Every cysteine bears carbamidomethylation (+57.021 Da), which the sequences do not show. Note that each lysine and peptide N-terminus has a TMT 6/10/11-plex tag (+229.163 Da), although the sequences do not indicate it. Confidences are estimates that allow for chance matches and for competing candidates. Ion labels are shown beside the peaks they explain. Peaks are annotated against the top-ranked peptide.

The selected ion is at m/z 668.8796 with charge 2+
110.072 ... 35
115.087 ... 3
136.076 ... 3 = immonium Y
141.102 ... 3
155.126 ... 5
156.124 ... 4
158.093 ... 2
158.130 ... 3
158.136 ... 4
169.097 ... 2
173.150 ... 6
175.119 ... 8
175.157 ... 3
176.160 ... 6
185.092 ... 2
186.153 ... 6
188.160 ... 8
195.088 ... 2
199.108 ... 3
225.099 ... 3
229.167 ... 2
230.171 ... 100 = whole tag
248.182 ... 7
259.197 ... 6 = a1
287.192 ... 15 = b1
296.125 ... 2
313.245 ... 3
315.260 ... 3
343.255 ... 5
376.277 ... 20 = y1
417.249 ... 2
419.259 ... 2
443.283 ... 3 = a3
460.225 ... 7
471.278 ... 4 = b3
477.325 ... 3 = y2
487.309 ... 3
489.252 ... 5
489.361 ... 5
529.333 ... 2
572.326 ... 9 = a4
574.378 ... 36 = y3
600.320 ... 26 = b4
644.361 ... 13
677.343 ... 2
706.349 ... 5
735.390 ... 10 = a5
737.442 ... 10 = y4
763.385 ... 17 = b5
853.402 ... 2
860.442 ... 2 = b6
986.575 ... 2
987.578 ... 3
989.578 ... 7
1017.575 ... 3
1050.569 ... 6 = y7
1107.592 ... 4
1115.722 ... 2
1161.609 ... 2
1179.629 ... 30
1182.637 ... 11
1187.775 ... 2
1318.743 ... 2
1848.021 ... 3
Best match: GPSEYPTK, confident
Mods: only the fixed ones | Mass error: +0.5 ppm | Taxon: Homo sapiens | Order taken from the database: P2-S3

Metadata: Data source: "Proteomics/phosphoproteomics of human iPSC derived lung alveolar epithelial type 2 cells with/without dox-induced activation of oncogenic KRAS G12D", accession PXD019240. The sample was obtained from Homo sapiens. Experimental condition: strain: iPSC line with NKX2-1 GFP and SFTPC tdTomato reporters; material: iPSC-derived alveolar epithelial type 2 cells; genotype: doxycycline-inducible KRAS G12D in AAVS1; extract: whole proteome; tmt mix: doxycycline vs vehicle. Protein digestion was performed with trypsin. Source instrument: Q Exactive HF-X. These are deconvoluted peaks, so an ion of higher charge, the precursor included, can appear at its 1+ m/z.